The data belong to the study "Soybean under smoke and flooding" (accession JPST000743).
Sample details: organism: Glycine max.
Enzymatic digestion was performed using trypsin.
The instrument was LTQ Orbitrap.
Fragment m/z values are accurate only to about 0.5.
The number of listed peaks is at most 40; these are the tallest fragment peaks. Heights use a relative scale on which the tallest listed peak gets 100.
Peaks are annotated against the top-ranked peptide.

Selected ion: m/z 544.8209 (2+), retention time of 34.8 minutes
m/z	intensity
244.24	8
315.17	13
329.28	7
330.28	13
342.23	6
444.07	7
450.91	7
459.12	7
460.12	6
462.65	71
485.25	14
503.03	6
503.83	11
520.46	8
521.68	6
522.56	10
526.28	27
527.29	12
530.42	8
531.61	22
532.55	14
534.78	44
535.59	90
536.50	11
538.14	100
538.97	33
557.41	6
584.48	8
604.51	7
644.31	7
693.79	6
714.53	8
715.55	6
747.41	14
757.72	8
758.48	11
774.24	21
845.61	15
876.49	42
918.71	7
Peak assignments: 244.24 = y2, 315.17 = y3, 342.23 = b3, 485.25 = y5, 535.59 = precursor-H2O++, 584.48 = y6, 604.51 = b5, 747.41 = y7, 774.24 = b7, 845.61 = b8, 876.49 = y8
Possible sequences:
1) VLEYVGLAPK - confident
Modified residues: none
Elemental formula: C52H85N11O14
Calculated mass: 1087.6277 Da
Explained intensity: 33%
Backbone bonds with an ion: 6 of 9
Measured neutral mass: 1087.627 Da
Residues the ladder does not order: V1-L2, G6-L7, P9-K10